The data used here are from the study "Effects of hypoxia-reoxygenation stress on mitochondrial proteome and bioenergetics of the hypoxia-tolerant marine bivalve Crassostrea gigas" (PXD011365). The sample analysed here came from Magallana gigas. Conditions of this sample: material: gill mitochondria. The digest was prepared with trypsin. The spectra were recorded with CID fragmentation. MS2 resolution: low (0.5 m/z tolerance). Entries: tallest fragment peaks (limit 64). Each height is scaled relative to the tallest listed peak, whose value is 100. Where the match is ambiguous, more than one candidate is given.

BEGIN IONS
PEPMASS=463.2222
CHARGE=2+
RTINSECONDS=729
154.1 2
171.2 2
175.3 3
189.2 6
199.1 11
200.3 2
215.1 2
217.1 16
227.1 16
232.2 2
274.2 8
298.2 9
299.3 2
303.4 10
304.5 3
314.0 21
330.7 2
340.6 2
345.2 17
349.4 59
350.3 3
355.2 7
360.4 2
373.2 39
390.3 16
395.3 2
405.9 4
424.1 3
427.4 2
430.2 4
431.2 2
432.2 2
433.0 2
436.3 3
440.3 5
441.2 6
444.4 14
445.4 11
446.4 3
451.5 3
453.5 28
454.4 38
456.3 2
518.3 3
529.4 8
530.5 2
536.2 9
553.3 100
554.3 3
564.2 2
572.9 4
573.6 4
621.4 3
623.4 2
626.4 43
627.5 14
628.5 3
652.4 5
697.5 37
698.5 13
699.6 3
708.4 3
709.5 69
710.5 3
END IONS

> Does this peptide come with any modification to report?
No, none.

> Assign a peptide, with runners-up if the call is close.
SEGVYSAGR
Estimated confidence: 99%

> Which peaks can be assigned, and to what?
553.3 → y5+
709.5 → y7+
373.2 → b4+
454.4 → p-H2O++
345.2 → a4+
390.3 → y4+
217.1 → b2+
199.1 → b2-H2O+
303.4 → y3+
536.2 → b5+
274.2 → b3+
189.2 → a2+
652.4 → y6+
710.5 → y7+ iso1
518.3 → b5-H2O+
175.3 → y1+
554.3 → y5+ iso1
232.2 → y2+
623.4 → b6+

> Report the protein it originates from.
G8 domain-containing protein (A0A8W8MA09), residues 198 to 206 (other genes whose proteins hold it: 2).